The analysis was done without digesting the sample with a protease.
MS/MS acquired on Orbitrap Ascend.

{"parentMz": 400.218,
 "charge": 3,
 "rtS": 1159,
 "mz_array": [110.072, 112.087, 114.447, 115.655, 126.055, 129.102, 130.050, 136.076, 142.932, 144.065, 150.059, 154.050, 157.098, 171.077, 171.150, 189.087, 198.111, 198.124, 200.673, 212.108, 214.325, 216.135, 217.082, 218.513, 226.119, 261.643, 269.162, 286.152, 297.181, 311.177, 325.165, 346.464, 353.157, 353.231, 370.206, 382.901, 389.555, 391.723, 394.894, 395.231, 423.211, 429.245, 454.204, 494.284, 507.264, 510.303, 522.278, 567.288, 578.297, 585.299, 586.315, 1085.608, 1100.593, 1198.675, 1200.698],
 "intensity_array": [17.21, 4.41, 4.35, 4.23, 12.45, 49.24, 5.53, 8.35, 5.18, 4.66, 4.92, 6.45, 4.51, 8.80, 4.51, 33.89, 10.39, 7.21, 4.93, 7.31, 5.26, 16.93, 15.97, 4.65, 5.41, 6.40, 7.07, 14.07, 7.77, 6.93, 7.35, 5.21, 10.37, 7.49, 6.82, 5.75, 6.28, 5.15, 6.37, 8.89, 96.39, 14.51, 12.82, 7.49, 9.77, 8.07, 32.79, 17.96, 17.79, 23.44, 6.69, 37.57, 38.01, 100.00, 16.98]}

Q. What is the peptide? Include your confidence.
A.
1. REHVVAASKAM (very high, 99%)

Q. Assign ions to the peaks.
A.
150.059	y(1)
507.264	y(5)
578.297	y(6)
286.152	b(2)
423.211	b(3)
212.108	b(3)^2+
522.278	b(4)
261.643	b(4)^2+
311.177	b(5)^2+
494.284	a(4)
110.072	imm. H
112.087	imm. R-NH3

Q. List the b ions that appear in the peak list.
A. b2, b3, b4 and b5.

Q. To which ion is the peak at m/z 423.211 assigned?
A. Ion: b(3). m/z: 423.211. Corresponds to the first 3 residues (REH), charge 1+.